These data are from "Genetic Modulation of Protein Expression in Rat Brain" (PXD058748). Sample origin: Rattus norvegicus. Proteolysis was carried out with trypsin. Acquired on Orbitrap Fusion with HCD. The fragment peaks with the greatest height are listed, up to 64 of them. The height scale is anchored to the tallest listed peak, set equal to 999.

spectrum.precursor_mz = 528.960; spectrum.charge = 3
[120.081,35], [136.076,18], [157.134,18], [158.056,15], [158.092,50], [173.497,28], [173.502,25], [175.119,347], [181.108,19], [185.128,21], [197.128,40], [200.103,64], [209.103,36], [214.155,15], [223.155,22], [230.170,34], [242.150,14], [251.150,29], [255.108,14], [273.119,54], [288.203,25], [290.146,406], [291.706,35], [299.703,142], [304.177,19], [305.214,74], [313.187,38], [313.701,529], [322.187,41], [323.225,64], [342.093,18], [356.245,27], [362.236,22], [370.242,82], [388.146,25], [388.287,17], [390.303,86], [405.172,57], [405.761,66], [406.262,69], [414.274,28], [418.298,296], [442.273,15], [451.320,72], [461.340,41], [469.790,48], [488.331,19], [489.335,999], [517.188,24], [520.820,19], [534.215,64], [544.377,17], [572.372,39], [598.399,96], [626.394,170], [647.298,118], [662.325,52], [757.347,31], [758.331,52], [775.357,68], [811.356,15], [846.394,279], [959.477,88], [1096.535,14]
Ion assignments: internal LA-CO (157.134) | y1-NH3+ (158.092) | y1+ (175.119) | internal AH-CO (181.108) | internal LA (185.128) | internal AQ (200.103) | internal AH (209.103) | internal QI-CO (214.155) | internal HL-CO (223.155) | internal QI (242.150) | internal HL (251.150) | y2-NH3+ (273.119) | y2+ (290.146) | cleaved tag (305.214) | internal LAQ (313.187) | b3++ (313.701) | internal AHL (322.187) | b4++ (370.242) | y3-NH3+ (388.146) | a1+ (390.303) | y3+ (405.172) | b5++ (405.761) | b5++ isotope (406.262) | b1+ (418.298) | a2+ (461.340) | b6++ (469.790) | b2+ (489.335) | y4-NH3+ (517.188) | y4+ (534.215) | a3+ (598.399) | b3+ (626.394) | y5+ (647.298) | y6-H2O+ (757.347) | y6-NH3+ (758.331) | y6+ (775.357) | y7+ (846.394) | y8+ (959.477) | y9+ (1096.535)
Proposed peptide: [TMTpro]-IAHLAQIEDDR
Confidence: 99%
Modifications: a TMTpro tag on the N-terminus; Elemental formula: C62[13C]7H114N18[15N]2O22; Theoretical neutral mass: 1583.8592 Da; Cleavages seen: 10 of 10; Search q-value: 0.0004; Neutral mass: 1583.858 Da